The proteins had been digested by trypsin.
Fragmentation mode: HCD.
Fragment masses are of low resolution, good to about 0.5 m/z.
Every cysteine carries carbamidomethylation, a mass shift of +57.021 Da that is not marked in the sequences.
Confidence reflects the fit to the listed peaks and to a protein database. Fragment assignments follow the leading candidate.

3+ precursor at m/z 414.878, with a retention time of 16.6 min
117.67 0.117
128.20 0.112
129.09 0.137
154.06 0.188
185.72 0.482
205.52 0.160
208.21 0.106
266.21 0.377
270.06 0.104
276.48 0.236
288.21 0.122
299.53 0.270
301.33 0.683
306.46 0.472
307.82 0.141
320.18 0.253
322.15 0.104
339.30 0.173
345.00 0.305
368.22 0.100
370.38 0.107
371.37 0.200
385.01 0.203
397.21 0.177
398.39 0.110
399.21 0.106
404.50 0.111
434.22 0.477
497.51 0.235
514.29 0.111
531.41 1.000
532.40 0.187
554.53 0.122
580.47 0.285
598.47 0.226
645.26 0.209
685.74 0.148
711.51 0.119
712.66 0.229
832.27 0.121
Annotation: 531.41 is y5; 266.21 is y5 2+; 645.26 is y6; 301.33 is b3; 497.51 is b5; 598.47 is b6; 712.66 is b7; 514.29 is y5-NH3; 580.47 is b6-H2O; 370.38 is a4; 434.22 is y4 or b9 2+; 532.40 is y5 iso1
Best match: RGSPVTNPGSDR (0.99)
Share of listed intensity explained: 45%
Bond coverage: 4 of 11
Measured neutral mass: 1241.612 Da
Residues whose order the peaks leave open: R1-S3, P4-V5, P8-R12